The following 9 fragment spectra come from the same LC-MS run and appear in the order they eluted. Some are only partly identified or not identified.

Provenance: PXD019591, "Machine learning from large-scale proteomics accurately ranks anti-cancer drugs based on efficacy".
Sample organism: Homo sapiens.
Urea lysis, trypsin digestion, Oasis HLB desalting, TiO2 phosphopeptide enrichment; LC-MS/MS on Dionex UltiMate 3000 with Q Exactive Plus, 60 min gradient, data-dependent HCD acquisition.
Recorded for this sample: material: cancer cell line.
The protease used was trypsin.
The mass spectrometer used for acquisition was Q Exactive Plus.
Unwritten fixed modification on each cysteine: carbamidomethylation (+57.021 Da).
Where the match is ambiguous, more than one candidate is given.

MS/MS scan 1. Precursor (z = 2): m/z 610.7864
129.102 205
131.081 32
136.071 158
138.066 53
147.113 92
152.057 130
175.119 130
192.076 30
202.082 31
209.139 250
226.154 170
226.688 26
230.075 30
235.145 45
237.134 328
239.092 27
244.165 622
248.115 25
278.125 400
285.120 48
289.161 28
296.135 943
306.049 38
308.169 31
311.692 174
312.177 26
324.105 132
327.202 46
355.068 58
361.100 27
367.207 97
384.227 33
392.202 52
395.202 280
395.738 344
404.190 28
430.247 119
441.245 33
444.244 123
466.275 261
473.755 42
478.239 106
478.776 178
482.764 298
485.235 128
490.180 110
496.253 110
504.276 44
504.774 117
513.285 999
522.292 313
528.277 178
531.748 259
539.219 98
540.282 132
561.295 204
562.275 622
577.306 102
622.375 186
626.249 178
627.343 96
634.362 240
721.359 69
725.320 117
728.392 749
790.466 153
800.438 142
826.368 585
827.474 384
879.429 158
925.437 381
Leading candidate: SAHVTVSGGT(+79.97)PK
P(correct): 99%
Competing matches: none found
Modified residues: phosphorylation on T10
Calculated mass: 1219.5598 Da
What each peak is:
129.10 y1-H2O
131.08 a2
147.11 y1
202.08 internal SGG
209.14 internal HV-CO
226.15 y2-H2O
237.13 internal HV
244.17 y2
278.13 b3-H2O
289.16 b6-H2O^2
296.14 b3
308.17 internal AHV
327.20 y3-H3PO4
367.21 a4
384.23 y4-H3PO4
395.20 b4
441.25 y5-H3PO4
478.24 b5-H2O
482.76 y10-H3PO4^2
496.25 b5
528.28 y6-H3PO4
531.75 y10^2
539.22 y5
577.31 b6-H2O
626.25 y6
627.34 y7-H3PO4
721.36 b8-H2O
725.32 y7
728.39 y8-H3PO4
826.37 y8
879.43 b10-H3PO4
925.44 y9

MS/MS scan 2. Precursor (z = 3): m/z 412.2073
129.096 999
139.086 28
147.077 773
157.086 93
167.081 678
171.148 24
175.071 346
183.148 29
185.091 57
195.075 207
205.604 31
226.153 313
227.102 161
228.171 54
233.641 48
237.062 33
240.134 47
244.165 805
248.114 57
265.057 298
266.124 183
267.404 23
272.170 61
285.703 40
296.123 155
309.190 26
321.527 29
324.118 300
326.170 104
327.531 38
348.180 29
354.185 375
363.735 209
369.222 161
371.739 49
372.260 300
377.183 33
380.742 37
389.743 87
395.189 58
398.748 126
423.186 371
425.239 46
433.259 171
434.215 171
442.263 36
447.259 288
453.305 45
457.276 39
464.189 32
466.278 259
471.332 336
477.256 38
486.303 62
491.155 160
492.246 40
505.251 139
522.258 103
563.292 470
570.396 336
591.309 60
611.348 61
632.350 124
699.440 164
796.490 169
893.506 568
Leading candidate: SSPS(+79.97)PEVVKPK
P(correct): 75%
Competing matches: SS(+79.97)PSPEVVKPK, probability 20%; S(+79.97)SPSPEVVKPK, probability 5%
Too few site-determining ions to place the modification firmly.
What each peak is under the best match:
147.08 a2
175.07 b2
226.15 y2-H2O
244.17 y2
285.70 y5^2
326.17 internal PEV
354.19 y9^3
372.26 y3
389.74 y7-H2O^2
398.75 y7^2
425.24 internal PEVV
433.26 y8-H3PO4^2
471.33 y4
491.16 internal PS(+79.97)PE
522.26 y9-NH3^2
570.40 y5
699.44 y6
796.49 y7

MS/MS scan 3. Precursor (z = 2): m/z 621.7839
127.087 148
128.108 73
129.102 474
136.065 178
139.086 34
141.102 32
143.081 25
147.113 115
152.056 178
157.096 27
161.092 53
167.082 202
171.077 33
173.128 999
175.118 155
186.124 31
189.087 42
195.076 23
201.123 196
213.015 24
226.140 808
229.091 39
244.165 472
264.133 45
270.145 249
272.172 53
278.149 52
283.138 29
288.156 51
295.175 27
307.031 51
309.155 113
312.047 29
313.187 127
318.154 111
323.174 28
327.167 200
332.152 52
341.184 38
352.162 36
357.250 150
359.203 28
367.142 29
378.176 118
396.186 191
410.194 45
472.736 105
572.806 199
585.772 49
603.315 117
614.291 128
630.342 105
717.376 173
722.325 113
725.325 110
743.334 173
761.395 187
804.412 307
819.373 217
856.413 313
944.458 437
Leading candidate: TVS(+79.97)ASSTGDLPK
P(correct): 95%
Competing matches: none found
Modified residues: phosphorylation on S3
Calculated mass: 1241.5541 Da
What each peak is:
129.10 y1-H2O
147.11 y1
173.13 a2
201.12 b2
244.17 y2
270.15 b3-H3PO4
341.18 b4-H3PO4
357.25 y3
472.74 y10-H3PO4^2
630.34 y6
717.38 y7
804.41 y8
944.46 y10-H3PO4

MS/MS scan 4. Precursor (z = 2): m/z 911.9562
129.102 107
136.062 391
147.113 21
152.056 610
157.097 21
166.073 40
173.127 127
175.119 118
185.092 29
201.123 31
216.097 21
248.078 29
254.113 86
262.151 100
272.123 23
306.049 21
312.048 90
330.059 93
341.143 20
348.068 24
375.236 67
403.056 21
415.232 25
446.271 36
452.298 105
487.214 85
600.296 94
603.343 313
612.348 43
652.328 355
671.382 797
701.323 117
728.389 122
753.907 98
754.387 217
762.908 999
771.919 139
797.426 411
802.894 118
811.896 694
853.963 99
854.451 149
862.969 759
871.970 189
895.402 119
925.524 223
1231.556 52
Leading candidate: SLPSSSQLKGS(+79.97)PQAISR
P(correct): 99%
Competing matches: none found
Modified residues: phosphorylation on S11
Calculated mass: 1821.8986 Da
What each peak is:
157.10 internal PS-CO
173.13 a2
175.12 y1
185.09 internal PS
201.12 b2
216.10 internal SQ
254.11 internal PSS-H2O
262.15 y2
272.12 internal PSS
375.24 y3
446.27 y4
487.21 internal PSSSQ
600.30 internal PSSSQL
671.38 y6
762.91 y15-H3PO4^2
797.43 y8-H3PO4
802.89 y15-H2O^2
811.90 y15^2
862.97 precursor-H3PO4^2
895.40 y8
925.52 y9-H3PO4

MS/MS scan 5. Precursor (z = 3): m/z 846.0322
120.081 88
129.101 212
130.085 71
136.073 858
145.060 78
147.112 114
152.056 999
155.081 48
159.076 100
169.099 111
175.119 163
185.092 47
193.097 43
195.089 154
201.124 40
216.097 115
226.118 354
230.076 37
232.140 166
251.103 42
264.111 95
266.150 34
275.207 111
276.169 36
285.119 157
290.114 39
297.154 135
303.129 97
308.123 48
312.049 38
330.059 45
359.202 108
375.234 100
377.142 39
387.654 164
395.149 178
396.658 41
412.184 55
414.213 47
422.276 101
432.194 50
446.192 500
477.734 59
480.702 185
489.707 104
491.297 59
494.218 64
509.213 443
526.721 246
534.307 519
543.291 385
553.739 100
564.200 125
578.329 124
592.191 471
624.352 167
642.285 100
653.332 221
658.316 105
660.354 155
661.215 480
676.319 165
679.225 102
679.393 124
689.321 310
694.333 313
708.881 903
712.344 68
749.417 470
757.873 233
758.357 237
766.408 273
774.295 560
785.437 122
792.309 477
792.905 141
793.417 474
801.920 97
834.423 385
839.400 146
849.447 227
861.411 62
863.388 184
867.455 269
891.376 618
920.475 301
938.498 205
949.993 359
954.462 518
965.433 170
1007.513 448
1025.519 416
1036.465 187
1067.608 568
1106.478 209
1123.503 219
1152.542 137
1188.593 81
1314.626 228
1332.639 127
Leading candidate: HGS(+79.97)MVSLVSGASGYSATSTSS(+79.97)FKK
P(correct): 85%
Competing matches: HGS(+79.97)MVSLVSGASGYSATSTS(+79.97)SFKK, probability 10%
Too few site-determining ions to place the modification firmly.
Modified residues: phosphorylation on S3 and phosphorylation on S21
Calculated mass: 2535.0754 Da
What each peak is under the best match:
120.08 Imm-F
129.10 y1-H2O
130.09 y1-NH3
145.06 internal SG
147.11 y1
159.08 internal AS
195.09 b2
201.12 internal SL
216.10 internal SGA
251.10 internal YS
264.11 b3-H3PO4
275.21 y2
276.17 internal FK
290.11 internal SGY-H2O
303.13 internal SGAS
308.12 internal SGY
387.65 b7-H2O^2
395.15 b4-H3PO4
396.66 b7^2
422.28 y3
446.19 b8^2
480.70 b9-H2O^2
489.71 b9^2
491.30 y4-H3PO4
494.22 b5-H3PO4
509.21 b10-H2O^2
553.74 b11^2
564.20 a5
578.33 y5-H3PO4
592.19 b5
661.22 b6-H2O
679.23 b6
694.33 b7-H3PO4
766.41 y7-H3PO4
774.30 b7-H2O
792.31 b7
863.39 a8
867.46 y8-H3PO4
891.38 b8
938.50 y9-H3PO4
965.43 y8
1025.52 y10-H3PO4
1036.47 y9
1106.48 b11
1123.50 y10
1152.54 b13-H3PO4
1188.59 y11-H3PO4
1332.64 y13-H3PO4

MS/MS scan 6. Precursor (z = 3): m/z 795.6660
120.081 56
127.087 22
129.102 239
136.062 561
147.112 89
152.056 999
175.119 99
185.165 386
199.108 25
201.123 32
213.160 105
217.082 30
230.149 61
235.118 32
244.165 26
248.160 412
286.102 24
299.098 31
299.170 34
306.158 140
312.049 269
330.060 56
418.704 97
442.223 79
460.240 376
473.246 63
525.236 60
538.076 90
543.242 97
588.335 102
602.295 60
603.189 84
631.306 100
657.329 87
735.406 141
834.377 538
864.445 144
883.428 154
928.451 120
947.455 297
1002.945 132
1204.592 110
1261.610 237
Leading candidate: VIS(+79.97)DSESDIGGS(+79.97)DVEFKPDTK
P(correct): 45%
Competing matches: VISDS(+79.97)ESDIGGS(+79.97)DVEFKPDTK, probability 25%; VISDSES(+79.97)DIGGS(+79.97)DVEFKPDTK, probability 15%
Too few site-determining ions to place the modification firmly.
What each peak is under the best match:
120.08 Imm-F
129.10 y1-H2O
147.11 y1
185.17 a2
213.16 b2
230.15 y2-H2O
248.16 y2
460.24 y4
588.34 y5
631.31 y12-H3PO4^2
735.41 y6
864.45 y7
1204.59 y11-H3PO4
1261.61 y12-H3PO4

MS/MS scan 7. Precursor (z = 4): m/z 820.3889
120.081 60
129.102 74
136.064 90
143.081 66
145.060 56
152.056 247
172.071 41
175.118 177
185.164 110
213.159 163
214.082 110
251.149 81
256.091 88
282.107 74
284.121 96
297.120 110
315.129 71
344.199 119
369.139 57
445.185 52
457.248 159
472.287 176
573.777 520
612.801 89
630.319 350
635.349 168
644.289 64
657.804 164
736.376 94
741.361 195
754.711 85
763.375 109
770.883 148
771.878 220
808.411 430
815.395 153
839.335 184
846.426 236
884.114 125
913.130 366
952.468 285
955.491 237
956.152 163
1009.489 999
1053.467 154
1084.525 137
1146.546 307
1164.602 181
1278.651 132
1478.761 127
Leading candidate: SGS(+79.97)TESLNPRPQTTISPADLHGMWYPTVR
P(correct): 40%
Competing matches: SGSTES(+79.97)LNPRPQTTISPADLHGMWYPTVR, probability 20%; SGSTESLNPRPQT(+79.97)TISPADLHGMWYPTVR, probability 10%; SGST(+79.97)ESLNPRPQTTISPADLHGMWYPTVR, probability 10%
Too few site-determining ions to place the modification firmly.
What each peak is under the best match:
145.06 b2
175.12 y1
214.08 b3-H3PO4
251.15 internal LH
284.12 internal PAD
315.13 b4-H3PO4
472.29 y4
573.78 y9^2
630.32 y10^2
635.35 y5
644.29 b7-H3PO4
771.88 y13^2
808.41 y21^3
815.40 y14^2
846.43 y22^3
884.11 y23^3
913.13 y24^3
952.47 y7
956.15 y25^3
1009.49 y8
1146.55 y9

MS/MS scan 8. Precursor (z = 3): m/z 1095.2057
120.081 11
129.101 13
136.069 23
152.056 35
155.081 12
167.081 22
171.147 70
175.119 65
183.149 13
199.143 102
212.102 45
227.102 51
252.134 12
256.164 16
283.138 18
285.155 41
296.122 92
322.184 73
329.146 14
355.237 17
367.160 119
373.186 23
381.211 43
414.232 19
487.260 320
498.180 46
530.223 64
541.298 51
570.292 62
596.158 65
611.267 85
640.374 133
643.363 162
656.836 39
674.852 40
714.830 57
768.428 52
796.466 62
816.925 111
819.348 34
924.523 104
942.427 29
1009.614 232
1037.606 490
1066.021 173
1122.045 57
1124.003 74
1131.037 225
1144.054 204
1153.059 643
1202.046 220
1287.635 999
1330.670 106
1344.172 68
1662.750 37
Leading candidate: RVVLGDGVQLPPGDYSTTPGGTLFSTT(+79.97)PGGTR
P(correct): 75%
Competing matches: RVVLGDGVQLPPGDYSTTPGGTLFS(+79.97)TTPGGTR, probability 10%
Too few site-determining ions to place the modification firmly.
What each peak is under the best match:
120.08 b2-NH3^2
175.12 y1
212.10 internal PGG
252.13 internal PPG
285.16 internal GVQ
329.15 internal GDGV
367.16 internal PPGD
373.19 y4-NH3
487.26 y5
530.22 internal PPGDY
570.29 y6-H3PO4
640.37 b6
714.83 y14^2
796.47 b8
924.52 b9
1009.61 a10
1037.61 b10
1124.00 y22^2
1330.67 y14-H3PO4

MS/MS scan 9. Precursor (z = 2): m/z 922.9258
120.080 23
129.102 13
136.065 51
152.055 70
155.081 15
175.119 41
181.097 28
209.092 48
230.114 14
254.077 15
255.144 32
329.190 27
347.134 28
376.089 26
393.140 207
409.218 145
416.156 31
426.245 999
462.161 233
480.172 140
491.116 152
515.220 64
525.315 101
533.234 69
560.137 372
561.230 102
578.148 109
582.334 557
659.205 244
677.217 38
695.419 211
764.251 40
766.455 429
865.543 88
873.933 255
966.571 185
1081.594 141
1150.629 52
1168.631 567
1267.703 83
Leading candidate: (-17.03)-QPS(+79.97)DSVSDTVALGVPGPR
P(correct): 99%
Competing matches: none found
Modified residues: cyclisation to pyroglutamate on the N-terminus and phosphorylation on S3
Calculated mass: 1843.8353 Da
What each peak is:
155.08 internal PG
175.12 y1
181.10 a2
209.09 b2
255.14 y2-NH3
329.19 y3
376.09 b3
393.14 b4-H3PO4
409.22 y4-NH3
426.25 y4
480.17 b5-H3PO4
491.12 b4
525.32 y5
560.14 b5-H2O
578.15 b5
582.33 y6
659.21 b6-H2O
677.22 b6
695.42 y7
764.25 b7
766.46 y8
873.93 precursor-H3PO4^2
966.57 y10
1081.59 y11
1150.63 y12-H2O
1168.63 y12
1267.70 y13